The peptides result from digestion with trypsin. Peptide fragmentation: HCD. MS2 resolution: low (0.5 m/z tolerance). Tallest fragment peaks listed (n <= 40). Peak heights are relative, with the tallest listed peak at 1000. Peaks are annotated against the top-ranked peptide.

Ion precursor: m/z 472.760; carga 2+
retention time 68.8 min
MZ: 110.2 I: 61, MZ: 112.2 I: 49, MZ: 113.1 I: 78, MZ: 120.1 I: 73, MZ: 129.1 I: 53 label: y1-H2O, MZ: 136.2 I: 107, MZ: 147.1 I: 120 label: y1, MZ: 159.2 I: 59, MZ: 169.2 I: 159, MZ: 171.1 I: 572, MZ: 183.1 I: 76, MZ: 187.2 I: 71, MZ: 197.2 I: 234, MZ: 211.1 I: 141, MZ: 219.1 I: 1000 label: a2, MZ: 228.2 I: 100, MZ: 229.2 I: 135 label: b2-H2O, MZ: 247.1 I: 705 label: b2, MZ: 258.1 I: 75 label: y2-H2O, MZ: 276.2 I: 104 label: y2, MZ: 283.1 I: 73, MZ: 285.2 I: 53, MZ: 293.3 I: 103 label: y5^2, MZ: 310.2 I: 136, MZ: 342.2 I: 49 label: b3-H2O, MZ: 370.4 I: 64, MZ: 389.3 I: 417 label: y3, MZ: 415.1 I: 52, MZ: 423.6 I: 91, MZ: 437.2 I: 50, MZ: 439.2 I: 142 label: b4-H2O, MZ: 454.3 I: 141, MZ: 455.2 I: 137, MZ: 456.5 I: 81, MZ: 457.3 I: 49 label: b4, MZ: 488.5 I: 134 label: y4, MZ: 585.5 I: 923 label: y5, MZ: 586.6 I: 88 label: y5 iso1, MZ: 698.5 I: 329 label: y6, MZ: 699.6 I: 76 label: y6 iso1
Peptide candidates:
1. DMLPVLEK - confident, 99%
Mods: none | Bonds covered: 6 of 7 | Protein match: Chaperonin GroEL (groEL, Q9RWQ9) | Organism: Deinococcus radiodurans | Order taken from the database: D1-M2